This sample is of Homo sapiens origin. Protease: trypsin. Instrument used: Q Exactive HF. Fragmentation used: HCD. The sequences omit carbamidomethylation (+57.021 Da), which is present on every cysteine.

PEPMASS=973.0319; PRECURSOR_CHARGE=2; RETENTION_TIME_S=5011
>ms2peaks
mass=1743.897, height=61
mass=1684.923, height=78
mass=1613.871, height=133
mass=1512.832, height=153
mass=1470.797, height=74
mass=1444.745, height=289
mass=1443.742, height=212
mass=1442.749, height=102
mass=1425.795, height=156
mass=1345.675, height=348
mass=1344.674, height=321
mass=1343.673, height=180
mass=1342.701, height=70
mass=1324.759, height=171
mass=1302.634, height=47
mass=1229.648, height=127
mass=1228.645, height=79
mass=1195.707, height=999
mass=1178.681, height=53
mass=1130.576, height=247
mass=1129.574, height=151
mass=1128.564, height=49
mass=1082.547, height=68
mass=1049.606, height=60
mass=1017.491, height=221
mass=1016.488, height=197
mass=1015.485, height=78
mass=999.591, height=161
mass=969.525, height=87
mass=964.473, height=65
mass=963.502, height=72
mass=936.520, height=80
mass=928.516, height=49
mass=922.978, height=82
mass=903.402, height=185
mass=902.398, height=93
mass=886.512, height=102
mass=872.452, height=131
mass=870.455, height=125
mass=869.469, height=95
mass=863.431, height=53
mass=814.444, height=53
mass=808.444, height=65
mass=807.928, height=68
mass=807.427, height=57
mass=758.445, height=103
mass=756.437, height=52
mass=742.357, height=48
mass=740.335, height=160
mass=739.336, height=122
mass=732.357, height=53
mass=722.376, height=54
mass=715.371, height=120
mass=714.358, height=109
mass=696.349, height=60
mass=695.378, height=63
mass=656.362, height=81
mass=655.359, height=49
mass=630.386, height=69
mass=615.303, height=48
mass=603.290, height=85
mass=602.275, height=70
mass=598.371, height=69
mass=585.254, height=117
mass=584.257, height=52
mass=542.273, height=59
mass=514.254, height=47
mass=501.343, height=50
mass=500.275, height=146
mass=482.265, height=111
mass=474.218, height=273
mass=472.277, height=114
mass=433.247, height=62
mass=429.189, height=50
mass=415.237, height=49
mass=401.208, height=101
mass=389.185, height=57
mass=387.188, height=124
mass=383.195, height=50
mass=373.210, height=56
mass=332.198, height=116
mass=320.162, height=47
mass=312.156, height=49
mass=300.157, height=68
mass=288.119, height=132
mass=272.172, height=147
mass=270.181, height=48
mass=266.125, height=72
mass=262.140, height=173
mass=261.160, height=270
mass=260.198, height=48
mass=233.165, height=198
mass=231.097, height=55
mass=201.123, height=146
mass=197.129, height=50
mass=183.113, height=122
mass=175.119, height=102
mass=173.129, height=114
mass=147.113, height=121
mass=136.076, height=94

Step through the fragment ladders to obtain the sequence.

The neutral mass calculated from the precursor m/z 973.0319 and charge 2+ is 1944.049 Da.

y series from the C-terminal end, starting value H2O + H+ (19.018):
y1 147.113: +128.095 = K
y2 260.198: +113.085 = L/I
y4 501.343: +241.145 = a gap that may be L/I + Q (this step gives no order)
y5 630.386: +129.043 = E
y6 758.445: +128.059 = Q
y7 886.512: +128.067 = Q
y8 999.591: +113.079 = L/I
y10 1195.707: +196.116 = a gap that may be P + V (this step gives no order)
y11 1324.759: +129.052 = E
y12 1425.795: +101.036 = T
y13 1512.832: +87.037 = S
y14 1613.871: +101.039 = T
y15 1684.923: +71.052 = A
From the last y ion up to MH+: 260.13 = a gap that may be F + L/I, or L/I + M(+15.99), or P + Y (this step gives no order)

b-ion series, N-terminus onward, starting at 1.007 (a proton):
b2 261.160: +260.153 = a gap that may be F + L/I (this step gives no order)
b3 332.198: +71.038 = A
b4 433.247: +101.049 = T
b? 1444.745: +1011.498 = an unresolved gap

From these steps alone: [260.153 Da]ATSTE[196.116 Da]LQQE[241.145 Da]LK. I and L are not distinguished.

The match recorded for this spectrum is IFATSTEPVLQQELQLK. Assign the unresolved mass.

- IF: calculated 260.152, observed 260.153
- PV: calculated 196.121, observed 196.116
- LQ: calculated 241.143, observed 241.145
Peptide mass: 1944.057 Da (calculated).

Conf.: 0.99
Assigned peaks: y1 147.113, y2 260.198, y4 501.343, y5 630.386, y6 758.445, y7 886.512, y8 999.591, y10 1195.707, y11 1324.759, y12 1425.795, y13 1512.832, y14 1613.871, y15 1684.923, b2 261.160, b3 332.198, b4 433.247, b13 1444.745, y7-NH3 869.469, y10-NH3 1178.681, b4-H2O 415.237, b7-H2O 732.357, a2 233.165, int. FAT 320.162, int. PVLQQE 695.378